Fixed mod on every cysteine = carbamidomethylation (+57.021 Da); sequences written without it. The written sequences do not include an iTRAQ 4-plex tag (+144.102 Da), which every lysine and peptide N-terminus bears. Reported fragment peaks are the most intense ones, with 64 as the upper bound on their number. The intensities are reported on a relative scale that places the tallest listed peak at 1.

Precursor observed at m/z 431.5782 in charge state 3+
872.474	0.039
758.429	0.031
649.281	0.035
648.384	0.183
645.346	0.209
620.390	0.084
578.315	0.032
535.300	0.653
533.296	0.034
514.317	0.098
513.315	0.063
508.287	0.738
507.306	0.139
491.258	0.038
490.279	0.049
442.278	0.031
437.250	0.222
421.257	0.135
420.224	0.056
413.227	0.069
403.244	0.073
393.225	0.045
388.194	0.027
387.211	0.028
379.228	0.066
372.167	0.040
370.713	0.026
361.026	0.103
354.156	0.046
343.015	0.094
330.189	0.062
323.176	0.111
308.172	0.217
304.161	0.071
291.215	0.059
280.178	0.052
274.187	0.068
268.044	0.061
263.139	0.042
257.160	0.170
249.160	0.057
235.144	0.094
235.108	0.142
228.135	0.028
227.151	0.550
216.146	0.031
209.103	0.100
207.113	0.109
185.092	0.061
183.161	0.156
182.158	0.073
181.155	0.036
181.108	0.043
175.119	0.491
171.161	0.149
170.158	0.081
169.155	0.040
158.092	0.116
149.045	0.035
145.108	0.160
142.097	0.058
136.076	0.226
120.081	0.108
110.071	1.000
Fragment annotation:
- y1 +R, 175.119
- y2 +V, 274.187
- y3 +Y, 437.250
- y4 +A, 508.287
- y5 +H, 645.346
- y5 2+, 323.176
- y6 +L, 758.429
- y7 +N, 872.474
- b1 +Y, 308.172
- b2 +L, 421.257
- b3 +N, 535.300
- b4 +L, 648.384
- b5 2+ +H, 393.225
- y1-NH3, 158.092
- y2-NH3, 257.160
- y3-NH3, 420.224
- y4-H2O, 490.279
- y4-NH3, 491.258
- b2-H2O, 403.244
- a1, 280.178
- a3, 507.306
- a4, 620.390
- int. HA-CO, 181.108
- int. AY-CO, 207.113
- int. HA, 209.103
- int. LN, 228.135
- int. AY, 235.108
- int. YV-CO, 235.144
- int. YV, 263.139
- int. HAY, 372.167
- imm. H, 110.071
- imm. Y, 136.076
- whole tag, 145.108
Interpretation: YLNLHAYVR
How sure: near certain, 99%
Modified residues: only the fixed ones
Formula: C58[13C]3H93N16[15N]O14
Theoretical neutral mass: 1291.7159 Da
Precursor mass error: -2.4 ppm
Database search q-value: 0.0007
Measured neutral mass: 1291.713 Da
Peptide ends: one end was not made by the enzyme
Order not fixed by the main ion series: none

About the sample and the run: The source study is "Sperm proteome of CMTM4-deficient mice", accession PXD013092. The analysed material came from Mus musculus. Conditions of this sample: material: sperm; itraq mix: Cmtm4 knockout and wild type. Cleavage enzyme: trypsin. Instrument used: Q Exactive.